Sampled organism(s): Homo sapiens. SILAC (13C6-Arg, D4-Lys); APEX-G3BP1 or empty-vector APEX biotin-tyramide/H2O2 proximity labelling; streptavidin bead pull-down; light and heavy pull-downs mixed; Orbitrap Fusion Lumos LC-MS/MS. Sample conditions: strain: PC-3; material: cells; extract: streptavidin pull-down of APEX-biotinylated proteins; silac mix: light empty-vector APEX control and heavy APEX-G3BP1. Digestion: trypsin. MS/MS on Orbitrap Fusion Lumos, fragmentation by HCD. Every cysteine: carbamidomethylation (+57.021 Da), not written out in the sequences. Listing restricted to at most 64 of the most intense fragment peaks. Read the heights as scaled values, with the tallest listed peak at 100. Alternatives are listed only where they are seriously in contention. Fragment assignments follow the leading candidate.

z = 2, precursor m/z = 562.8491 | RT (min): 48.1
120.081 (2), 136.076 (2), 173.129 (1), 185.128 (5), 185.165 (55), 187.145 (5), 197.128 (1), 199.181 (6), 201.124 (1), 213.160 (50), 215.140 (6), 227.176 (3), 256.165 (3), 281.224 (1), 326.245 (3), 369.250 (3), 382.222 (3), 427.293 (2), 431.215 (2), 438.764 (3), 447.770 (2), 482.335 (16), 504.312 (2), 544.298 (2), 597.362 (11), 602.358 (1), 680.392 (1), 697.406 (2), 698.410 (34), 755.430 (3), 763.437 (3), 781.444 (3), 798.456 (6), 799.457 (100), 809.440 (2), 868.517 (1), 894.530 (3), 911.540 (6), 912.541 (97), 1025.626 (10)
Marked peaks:
m/z 799.46: y7
m/z 912.54: y8 +L
m/z 1025.63: y9 +L
m/z 213.16: b2 +VL
m/z 326.25: b3 +L
m/z 781.44: y7-H2O
m/z 894.53: y8-H2O
m/z 447.77: y8-H2O²⁺
m/z 504.31: y9-H2O²⁺
m/z 185.17: a2
m/z 199.18: internal LL-CO
m/z 227.18: internal LL
Proposed sequence: VLLRVGQSPR
Reliability: low, 55%